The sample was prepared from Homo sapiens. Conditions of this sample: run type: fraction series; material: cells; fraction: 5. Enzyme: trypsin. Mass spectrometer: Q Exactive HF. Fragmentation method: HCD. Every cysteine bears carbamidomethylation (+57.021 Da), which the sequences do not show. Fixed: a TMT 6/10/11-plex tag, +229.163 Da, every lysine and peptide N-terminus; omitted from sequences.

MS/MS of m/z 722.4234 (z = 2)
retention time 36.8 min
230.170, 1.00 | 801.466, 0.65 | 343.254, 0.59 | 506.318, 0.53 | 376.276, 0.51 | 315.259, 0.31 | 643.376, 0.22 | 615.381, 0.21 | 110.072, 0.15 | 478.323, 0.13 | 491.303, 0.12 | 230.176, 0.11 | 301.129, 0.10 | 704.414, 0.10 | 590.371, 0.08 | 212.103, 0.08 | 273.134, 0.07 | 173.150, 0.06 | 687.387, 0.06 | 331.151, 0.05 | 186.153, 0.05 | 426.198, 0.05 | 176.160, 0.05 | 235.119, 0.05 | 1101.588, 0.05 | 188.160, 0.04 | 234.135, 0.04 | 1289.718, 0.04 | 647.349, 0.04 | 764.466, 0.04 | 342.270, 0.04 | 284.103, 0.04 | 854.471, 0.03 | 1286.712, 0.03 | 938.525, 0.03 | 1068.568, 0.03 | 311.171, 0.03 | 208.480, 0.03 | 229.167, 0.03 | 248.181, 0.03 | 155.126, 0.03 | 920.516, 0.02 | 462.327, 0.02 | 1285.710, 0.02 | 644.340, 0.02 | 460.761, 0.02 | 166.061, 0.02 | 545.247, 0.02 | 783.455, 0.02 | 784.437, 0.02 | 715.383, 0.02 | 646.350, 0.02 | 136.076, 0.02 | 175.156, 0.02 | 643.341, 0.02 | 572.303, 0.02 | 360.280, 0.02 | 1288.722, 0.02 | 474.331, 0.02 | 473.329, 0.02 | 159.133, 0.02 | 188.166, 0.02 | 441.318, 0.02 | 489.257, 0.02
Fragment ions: 110.07 immonium H; 136.08 immonium Y; 212.10 internal-PN; 230.17 tag ion; 235.12 internal-HP; 273.13 internal-YH-CO; 301.13 internal-YH; 311.17 internal-PNV; 315.26 a1; 343.25 b1; 376.28 y1; 426.20 internal-PNVD; 460.76 y6-H2O 2+; 478.32 a2; 491.30 y2; 506.32 b2; 590.37 y3; 615.38 a3; 643.38 b3; 687.39 y4-NH3; 704.41 y4; 783.46 y5-H2O; 784.44 y5-NH3; 801.47 y5; 854.47 b5; 920.52 y6-H2O; 938.53 y6; 1068.57 b7; 1101.59 y7
Possible sequences:
1. IYHPNVDK | near certain, 99%
Modified residues: only the fixed ones
Theoretical neutral mass: 1442.8287 Da
Intensity explained: 83%
Bond coverage: 7 of 7
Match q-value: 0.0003
Order not fixed by the main ion series: none